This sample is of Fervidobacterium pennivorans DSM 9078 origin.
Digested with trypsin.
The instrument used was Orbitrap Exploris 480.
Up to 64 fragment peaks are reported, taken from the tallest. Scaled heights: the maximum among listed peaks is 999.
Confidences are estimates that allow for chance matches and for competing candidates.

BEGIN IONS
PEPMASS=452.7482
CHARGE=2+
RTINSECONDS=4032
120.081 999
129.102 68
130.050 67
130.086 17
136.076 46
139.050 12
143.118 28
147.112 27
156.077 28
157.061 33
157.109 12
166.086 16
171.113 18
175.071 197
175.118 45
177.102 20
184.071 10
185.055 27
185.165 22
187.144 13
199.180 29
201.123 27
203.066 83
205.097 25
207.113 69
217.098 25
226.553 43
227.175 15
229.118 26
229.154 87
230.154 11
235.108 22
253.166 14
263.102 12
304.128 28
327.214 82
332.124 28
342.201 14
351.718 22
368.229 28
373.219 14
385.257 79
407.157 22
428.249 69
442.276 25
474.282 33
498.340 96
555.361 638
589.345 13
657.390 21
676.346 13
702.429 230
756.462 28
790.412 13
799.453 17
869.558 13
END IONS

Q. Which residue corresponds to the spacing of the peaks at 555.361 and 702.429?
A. Measured gap 147.068 versus residue mass 147.068: a match to phenylalanine (F).

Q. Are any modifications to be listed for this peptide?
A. No.

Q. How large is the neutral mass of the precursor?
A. Result 903.482 Da; calc: (m/z − 1.00728) × 2.

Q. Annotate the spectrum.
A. 229.154 [y2], 385.257 [y3], 498.340 [y4], 555.361 [y5], 702.429 [y6], 351.718 [y6(2+)], 203.066 [b2], 407.157 [b4], 676.346 [b6], 368.229 [y3-17], 185.055 [b2-18], 332.124 [b3-18], 175.071 [a2], 143.118 [int. GI-28], 171.113 [int. GI], 177.102 [int. FG-28], 205.097 [int. FG], 207.113 [int. SF-28], 217.098 [int. SF-18], 235.108 [int. SF], 327.214 [int. GIR], 474.282 [int. FGIR], 120.081 [imm(F)]

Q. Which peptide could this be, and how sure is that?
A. DSFGIRPL (0.99)

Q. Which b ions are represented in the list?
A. b2, b4 and b6.

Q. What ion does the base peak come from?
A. m/z 120.081 corresponds to imm(F), i.e. the immonium ion of phenylalanine.

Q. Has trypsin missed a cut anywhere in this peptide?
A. Zero missed sites.